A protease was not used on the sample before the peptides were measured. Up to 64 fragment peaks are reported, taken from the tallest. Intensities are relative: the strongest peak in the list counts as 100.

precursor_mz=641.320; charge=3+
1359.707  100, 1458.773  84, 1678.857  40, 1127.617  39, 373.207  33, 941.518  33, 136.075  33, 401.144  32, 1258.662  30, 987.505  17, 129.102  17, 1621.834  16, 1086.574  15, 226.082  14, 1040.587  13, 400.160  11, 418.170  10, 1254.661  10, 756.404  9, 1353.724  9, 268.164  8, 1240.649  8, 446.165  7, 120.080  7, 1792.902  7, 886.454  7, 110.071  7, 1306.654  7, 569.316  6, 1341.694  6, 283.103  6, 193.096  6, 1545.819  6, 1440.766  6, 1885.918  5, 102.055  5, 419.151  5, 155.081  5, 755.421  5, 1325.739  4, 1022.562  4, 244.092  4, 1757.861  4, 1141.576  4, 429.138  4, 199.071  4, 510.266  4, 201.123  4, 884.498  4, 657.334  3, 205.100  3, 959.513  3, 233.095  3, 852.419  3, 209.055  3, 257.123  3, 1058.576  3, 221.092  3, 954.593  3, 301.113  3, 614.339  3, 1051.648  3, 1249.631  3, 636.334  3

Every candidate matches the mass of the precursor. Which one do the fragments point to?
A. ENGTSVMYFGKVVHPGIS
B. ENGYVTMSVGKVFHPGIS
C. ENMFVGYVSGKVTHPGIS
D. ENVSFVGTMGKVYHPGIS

ENGYVTMSVGKVFHPGIS, choice B. Matched b and y ion counts: 9 for A, 17 for B, 6 for C and 7 for D.

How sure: 0.99
Peak assignments: 102.055 a1, 110.071 imm. H, 120.080 imm. F, 136.075 imm. Y, 155.081 PG internal, 193.096 GY-28 internal, 201.123 y2-18, 205.100 TM-28 internal, 221.092 GY internal, 226.082 b2-18, 233.095 TM internal, 244.092 b2, 268.164 PGI internal, 283.103 b3-18, 301.113 b3, 373.207 y4, 446.165 b4-18, 510.266 y5, 657.334 y6, 756.404 y7, 852.419 b16(2+), 884.498 y8, 941.518 y9, 1040.587 y10, 1127.617 y11, 1240.649 y12-18, 1258.662 y12, 1341.694 y13-18, 1359.707 y13, 1440.766 y14-18, 1458.773 y14, 1621.834 y15, 1678.857 y16, 1792.902 y17